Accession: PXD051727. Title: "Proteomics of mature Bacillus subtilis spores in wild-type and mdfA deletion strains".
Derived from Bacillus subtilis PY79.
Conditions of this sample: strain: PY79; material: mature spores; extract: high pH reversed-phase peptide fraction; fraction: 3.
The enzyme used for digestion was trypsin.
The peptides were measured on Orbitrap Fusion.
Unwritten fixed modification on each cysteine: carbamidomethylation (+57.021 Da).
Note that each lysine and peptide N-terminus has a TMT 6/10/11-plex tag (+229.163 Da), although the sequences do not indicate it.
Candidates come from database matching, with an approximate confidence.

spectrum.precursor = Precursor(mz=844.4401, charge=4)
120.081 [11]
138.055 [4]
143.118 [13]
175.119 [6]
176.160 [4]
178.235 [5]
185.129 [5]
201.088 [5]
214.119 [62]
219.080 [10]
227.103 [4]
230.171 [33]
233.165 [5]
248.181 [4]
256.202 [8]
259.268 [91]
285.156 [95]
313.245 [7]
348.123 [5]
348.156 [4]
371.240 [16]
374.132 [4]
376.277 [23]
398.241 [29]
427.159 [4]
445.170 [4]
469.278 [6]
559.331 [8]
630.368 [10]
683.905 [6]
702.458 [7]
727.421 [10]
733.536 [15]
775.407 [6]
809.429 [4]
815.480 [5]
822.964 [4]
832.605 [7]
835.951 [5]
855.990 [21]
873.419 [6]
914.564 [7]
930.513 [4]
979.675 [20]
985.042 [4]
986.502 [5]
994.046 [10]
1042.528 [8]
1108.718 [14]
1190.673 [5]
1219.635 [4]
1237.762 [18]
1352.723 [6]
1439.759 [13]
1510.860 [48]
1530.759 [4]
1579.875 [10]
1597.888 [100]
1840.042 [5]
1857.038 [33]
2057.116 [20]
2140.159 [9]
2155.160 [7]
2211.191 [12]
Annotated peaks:
| m/z | ion |
|---|---|
| 120.081 | Imm-F |
| 230.171 | intact tag |
| 348.156 | int(AEF) |
| 374.132 | int(SGND) |
| 376.277 | y1 |
| 683.905 | y7++ |
| 727.421 | y8++ |
| 733.536 | y2 |
| 832.605 | y3 |
| 855.990 | y11++ |
| 979.675 | y4 |
| 985.042 | y13-H2O++ |
| 994.046 | y13++ |
| 1108.718 | y5 |
| 1237.762 | y6 |
| 1510.860 | y9 |
| 1579.875 | y10-H2O |
| 1597.888 | y10 |
| 1840.042 | y12-H2O |
Assignment: AIASGNDASVAMAEFISGSEEEFVKK
Match confidence: fairly high, 90%
Elemental formula: C140[13C]12H243N32[15N]3O48S
Monoisotopic mass: 3373.7684 Da
Matched intensity: 38%
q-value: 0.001
Protein: D-alanyl-D-alanine carboxypeptidase DacF (dacF, P38422)
Protein positions: 121-146
Termini: one end was not made by the enzyme